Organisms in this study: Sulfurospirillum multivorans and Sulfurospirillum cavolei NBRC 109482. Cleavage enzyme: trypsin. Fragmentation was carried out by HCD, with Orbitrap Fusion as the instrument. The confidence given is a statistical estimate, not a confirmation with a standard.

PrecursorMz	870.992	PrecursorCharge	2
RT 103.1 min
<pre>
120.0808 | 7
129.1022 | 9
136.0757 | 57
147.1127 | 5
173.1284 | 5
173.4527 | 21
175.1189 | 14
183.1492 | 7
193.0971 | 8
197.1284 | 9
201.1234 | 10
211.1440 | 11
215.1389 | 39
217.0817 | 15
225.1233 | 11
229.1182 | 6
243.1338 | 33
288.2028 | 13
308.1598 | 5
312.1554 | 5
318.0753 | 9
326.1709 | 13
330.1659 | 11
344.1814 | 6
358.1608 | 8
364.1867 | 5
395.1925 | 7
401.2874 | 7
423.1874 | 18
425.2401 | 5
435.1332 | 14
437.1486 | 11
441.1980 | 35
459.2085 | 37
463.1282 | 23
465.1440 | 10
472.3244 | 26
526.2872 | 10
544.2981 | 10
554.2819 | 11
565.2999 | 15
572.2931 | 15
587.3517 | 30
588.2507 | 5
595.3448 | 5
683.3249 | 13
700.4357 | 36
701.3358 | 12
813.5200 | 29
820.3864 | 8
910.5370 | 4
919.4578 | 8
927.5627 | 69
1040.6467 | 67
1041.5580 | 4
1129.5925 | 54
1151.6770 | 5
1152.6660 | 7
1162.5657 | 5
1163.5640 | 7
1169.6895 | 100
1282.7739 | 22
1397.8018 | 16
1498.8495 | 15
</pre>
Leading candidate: ELTDIELNLLDAILR (prob. 0.99)
PTMs: none | Calculated monoisotopic mass: 1739.9669 Da | Explained intensity: 67% | Bonds covered: 13 of 14 | Order taken from the database: E1-L2
Assignments:
y(1): 175.12
DI-CO internal: 201.12
a(2): 215.14
TD internal: 217.08
b(2)-H2O: 225.12
DI internal: 229.12
b(2): 243.13
y(2): 288.20
LTD-H2O internal: 312.16
b(3)-H2O: 326.17
LTD internal: 330.17
b(3): 344.18
DIE internal: 358.16
y(3): 401.29
b(4)-H2O: 441.20
b(4): 459.21
y(4): 472.32
a(5): 544.30
b(5)-H2O: 554.28
b(5): 572.29
y(5): 587.35
b(6)-H2O: 683.32
y(6): 700.44
b(6): 701.34
y(7): 813.52
y(8)-NH3: 910.54
y(8): 927.56
y(9): 1040.65
y(10)-H2O: 1151.68
y(10)-NH3: 1152.67
y(10): 1169.69
y(11): 1282.77
y(12): 1397.80
y(13): 1498.85